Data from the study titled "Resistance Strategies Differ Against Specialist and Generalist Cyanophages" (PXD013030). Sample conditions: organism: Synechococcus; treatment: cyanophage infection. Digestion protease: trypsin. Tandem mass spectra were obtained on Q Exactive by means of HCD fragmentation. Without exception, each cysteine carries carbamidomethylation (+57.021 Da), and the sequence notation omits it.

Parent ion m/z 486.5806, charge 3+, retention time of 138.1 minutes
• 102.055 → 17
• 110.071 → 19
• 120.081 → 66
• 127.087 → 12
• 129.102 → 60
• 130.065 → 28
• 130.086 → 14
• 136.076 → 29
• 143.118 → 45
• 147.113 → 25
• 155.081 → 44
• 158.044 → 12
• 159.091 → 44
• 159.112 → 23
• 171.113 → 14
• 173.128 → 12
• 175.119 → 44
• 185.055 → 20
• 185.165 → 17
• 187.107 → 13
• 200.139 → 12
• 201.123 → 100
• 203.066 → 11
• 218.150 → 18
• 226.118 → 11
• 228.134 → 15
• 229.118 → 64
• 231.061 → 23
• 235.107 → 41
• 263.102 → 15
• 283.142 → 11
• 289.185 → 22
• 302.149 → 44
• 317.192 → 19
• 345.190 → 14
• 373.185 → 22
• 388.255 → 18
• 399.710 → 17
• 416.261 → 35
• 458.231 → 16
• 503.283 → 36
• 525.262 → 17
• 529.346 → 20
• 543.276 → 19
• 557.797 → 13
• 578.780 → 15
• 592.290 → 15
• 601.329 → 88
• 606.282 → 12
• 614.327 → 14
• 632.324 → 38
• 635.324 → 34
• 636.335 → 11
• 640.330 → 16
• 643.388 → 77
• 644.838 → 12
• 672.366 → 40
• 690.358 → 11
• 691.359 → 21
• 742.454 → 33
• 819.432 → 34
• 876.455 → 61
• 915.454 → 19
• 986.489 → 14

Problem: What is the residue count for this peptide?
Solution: Peptide length = 13 residues.

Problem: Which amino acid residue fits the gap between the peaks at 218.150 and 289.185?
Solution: Gap 71.035: alanine (A), residue mass 71.037.

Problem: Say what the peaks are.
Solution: 147.113 -> y1+, 218.150 -> y2+, 289.185 -> y3+, 388.255 -> y4+, 503.283 -> y5+, 632.324 -> y6+, 915.454 -> y8+, 458.231 -> y8++, 986.489 -> y9+, 557.797 -> y10++, 231.061 -> b2+, 543.276 -> b5+, 640.330 -> b6+, 129.102 -> y1-H2O+, 130.086 -> y1-NH3+, 200.139 -> y2-H2O+, 201.123 -> y2-NH3+, 525.262 -> b5-H2O+, 203.066 -> a2+, 102.055 -> imm. E, 159.091 -> imm. W

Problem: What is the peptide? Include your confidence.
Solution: N[+0.9840]DLKAPWEDVAAK (confidence 98%)